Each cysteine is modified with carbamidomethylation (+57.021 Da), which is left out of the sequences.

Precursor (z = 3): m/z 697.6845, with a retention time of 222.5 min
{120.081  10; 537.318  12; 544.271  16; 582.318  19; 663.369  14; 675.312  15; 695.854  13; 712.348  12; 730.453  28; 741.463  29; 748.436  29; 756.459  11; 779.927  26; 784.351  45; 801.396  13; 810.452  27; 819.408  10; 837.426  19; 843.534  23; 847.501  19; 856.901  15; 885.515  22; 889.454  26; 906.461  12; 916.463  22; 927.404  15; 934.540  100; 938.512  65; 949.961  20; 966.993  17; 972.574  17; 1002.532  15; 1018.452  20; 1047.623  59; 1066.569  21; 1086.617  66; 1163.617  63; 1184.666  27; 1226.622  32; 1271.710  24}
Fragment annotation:
748.436: y6
847.501: y7
934.540: y8
1047.623: y9
1184.666: y10
1271.710: y11
779.927: y14²⁺
837.426: y15²⁺
916.463: y17²⁺
966.993: y18²⁺
663.369: y12-NH3²⁺
949.961: b19-H2O²⁺
120.081: immonium F
Best hit: GTTGTDSEASHLSVFLEAIR
Chance of being right: 99%
Molecular formula: C89H143N25O33; Calculated mass: 2090.0280 Da; Precursor mass error: +1.7 ppm; Cleavages seen: 10 of 19; Taxon: Toxoplasma gondii; Measured neutral mass: 2090.032 Da

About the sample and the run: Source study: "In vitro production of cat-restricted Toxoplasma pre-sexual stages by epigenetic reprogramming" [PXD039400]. The study covers Homo sapiens and Toxoplasma gondii RH. Recorded for this sample: strain: RH AP2XII-1 mAID / AP2XI-2 mAID; material: infected human foreskin fibroblast cells; genotype: AP2XII-1 and AP2XI-2 conditional double knockdown (auxin-inducible degron); treatment: indole-3-acetic acid (AP2 depletion); time: 48 h; medium: DMEM with 10% fetal bovine serum. Protein cleavage by trypsin. Recorded on Q Exactive HF.